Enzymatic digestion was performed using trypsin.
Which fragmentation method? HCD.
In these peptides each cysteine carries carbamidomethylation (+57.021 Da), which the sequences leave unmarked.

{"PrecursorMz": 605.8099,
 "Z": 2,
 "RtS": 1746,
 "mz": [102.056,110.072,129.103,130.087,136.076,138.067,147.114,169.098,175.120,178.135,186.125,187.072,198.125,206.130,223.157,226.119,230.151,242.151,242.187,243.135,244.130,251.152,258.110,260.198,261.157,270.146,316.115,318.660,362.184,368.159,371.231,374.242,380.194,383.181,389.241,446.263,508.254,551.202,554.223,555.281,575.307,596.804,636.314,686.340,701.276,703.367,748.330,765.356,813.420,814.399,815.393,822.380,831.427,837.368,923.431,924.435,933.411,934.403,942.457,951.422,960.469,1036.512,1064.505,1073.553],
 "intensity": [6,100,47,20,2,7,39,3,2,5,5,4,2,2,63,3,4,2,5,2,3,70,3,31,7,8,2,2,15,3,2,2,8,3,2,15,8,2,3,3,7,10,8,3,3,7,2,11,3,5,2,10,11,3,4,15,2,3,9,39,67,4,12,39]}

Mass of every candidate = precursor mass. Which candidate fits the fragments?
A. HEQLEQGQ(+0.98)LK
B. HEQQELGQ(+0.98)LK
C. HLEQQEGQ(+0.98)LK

Pick C, HLEQQEGQ(+0.98)LK.

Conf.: 99%
Peaks accounted for: 102.056 -> imm. E; 110.072 -> imm. H; 129.103 -> y1-18; 130.087 -> y1-17; 147.114 -> y1; 187.072 -> int. EG; 223.157 -> a2; 242.187 -> y2-18; 243.135 -> int. LE; 251.152 -> b2; 258.110 -> int. EQ; 260.198 -> y2; 316.115 -> int. EGQ(+0.98); 318.660 -> b5^2+; 362.184 -> b3-18; 371.231 -> y3-18; 380.194 -> b3; 383.181 -> b6^2+; 389.241 -> y3; 446.263 -> y4; 508.254 -> b4; 575.307 -> y5; 596.804 -> prec-18^2+; 636.314 -> b5; 686.340 -> y6-17; 703.367 -> y6; 748.330 -> b6-17; 765.356 -> b6; 813.420 -> y7-18; 814.399 -> y7-17; 822.380 -> b7; 831.427 -> y7; 923.431 -> a8; 933.411 -> b8-18; 934.403 -> b8-17; 942.457 -> y8-18; 951.422 -> b8; 960.469 -> y8; 1036.512 -> a9; 1064.505 -> b9; 1073.553 -> y9